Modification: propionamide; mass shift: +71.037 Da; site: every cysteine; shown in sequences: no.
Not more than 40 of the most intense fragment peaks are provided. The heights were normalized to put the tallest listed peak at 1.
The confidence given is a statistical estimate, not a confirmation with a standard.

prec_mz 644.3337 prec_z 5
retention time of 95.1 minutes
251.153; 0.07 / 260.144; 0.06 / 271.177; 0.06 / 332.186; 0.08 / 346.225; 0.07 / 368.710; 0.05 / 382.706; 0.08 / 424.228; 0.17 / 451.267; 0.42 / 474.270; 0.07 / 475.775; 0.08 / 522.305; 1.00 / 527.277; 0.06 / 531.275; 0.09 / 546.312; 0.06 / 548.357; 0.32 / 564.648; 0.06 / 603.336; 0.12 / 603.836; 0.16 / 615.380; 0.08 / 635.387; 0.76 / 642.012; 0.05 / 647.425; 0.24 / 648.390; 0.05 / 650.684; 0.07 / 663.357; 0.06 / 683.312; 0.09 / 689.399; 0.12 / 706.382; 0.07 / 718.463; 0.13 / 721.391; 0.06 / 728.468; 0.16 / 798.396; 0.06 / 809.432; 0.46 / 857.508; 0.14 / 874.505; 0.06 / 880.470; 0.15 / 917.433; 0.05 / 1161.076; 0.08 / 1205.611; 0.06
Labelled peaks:
y3 +YIR 451.27
y4 +A 522.31
y5 +I 635.39
y6 +C 809.43
y7 +A 880.47
b6 663.36
b6++ 332.19
b7++ +T 382.71
b10++ +TIL 546.31
b11++ +N 603.34
b17+++ 650.68
y2-NH3 271.18
b8-H2O++ 424.23
b21-NH3++ 1161.08
b11++ 13C 603.84
Candidate: NSKPVHTTILNPHIHLM(+15.99)GDESACIAYIR, probable, 90%
Mods: oxidation on M17
Molecular formula: C140H225N41O42S2
Theoretical neutral mass: 3216.6172 Da
Mass error: +4.6 ppm
Bond coverage: 10 of 27
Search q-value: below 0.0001
Source protein: Calcium/calmodulin-dependent protein kinase type II subunit alpha (CAMK2A, Q9UQM7)
Protein positions: 406-433
Species: Homo sapiens

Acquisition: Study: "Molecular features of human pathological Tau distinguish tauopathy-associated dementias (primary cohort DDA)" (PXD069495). organism=Homo sapiens. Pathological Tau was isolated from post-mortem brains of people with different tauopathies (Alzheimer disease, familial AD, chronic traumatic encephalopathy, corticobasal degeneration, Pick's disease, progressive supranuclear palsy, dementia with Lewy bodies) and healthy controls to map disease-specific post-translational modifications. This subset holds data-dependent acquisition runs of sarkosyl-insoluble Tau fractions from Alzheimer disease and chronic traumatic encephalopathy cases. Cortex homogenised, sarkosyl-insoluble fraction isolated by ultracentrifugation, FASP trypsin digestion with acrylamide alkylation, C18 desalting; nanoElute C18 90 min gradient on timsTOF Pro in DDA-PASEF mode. Recorded for this sample: material: cerebral cortex; clinical group: chronic traumatic encephalopathy; extract: sarkosyl-insoluble fraction. Digestion enzyme: trypsin. Which instrument? timsTOF Pro.